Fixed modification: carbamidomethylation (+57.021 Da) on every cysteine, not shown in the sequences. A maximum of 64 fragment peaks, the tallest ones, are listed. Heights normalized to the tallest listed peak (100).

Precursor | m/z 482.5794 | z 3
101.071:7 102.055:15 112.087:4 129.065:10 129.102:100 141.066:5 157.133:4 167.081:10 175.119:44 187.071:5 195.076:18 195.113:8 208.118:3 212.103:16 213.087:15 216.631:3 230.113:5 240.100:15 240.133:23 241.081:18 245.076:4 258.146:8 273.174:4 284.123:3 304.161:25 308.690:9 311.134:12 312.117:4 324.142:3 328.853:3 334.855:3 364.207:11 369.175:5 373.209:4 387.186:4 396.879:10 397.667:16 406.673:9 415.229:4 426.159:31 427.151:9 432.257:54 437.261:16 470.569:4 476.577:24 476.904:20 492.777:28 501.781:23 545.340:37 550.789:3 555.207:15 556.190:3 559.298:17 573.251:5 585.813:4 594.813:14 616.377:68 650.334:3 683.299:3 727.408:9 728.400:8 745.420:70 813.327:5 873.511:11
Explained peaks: a1 at 101.071; imm(E) at 102.055; imm(R-NH3) at 112.087; y1 at 175.119; int AD at 187.071; y3-NH3++ at 208.118; y3++ at 216.631; a2 at 230.113; b2-H2O at 240.100; int EK-H2O at 240.133; b2-NH3 at 241.081; int DE at 245.076; int EK at 258.146; y4++ at 273.174; y2 at 304.161; y5++ at 308.690; b3-H2O at 311.134; b3-NH3 at 312.117; y6-H2O++ at 364.207; int EKE-H2O at 369.175; y6++ at 373.209; int EKE at 387.186; y10+++ at 396.879; b7-H2O++ at 406.673; y3-NH3 at 415.229; b4-H2O at 426.159; y3 at 432.257; y7++ at 437.261; parent-H2O+++ at 476.577; parent-NH3+++ at 476.904; y8-H2O++ at 492.777; y8++ at 501.781; y4 at 545.340; b5-H2O at 555.207; b5-NH3 at 556.190; y9++ at 559.298; y10-H2O++ at 585.813; y10++ at 594.813; y5 at 616.377; y11-H2O++ at 650.334; b6-H2O at 683.299; y6-H2O at 727.408; y6-NH3 at 728.400; y6 at 745.420; b7-NH3 at 813.327; y7 at 873.511
Top candidate: QEADEKEALKER [0.99]
Mods: none
Chemical formula: C59H100N18O24
Theoretical neutral mass: 1444.7158 Da
Measured neutral mass: 1444.716 Da
Order not shown by the fragments: Q1-E2

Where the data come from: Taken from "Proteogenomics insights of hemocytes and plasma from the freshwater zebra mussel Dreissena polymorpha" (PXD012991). Taxonomy: Dreissena polymorpha. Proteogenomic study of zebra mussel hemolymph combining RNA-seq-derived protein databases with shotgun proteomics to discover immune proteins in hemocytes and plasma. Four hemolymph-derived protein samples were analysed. The sample was digested using trypsin. Tandem mass spectra were obtained on Q Exactive.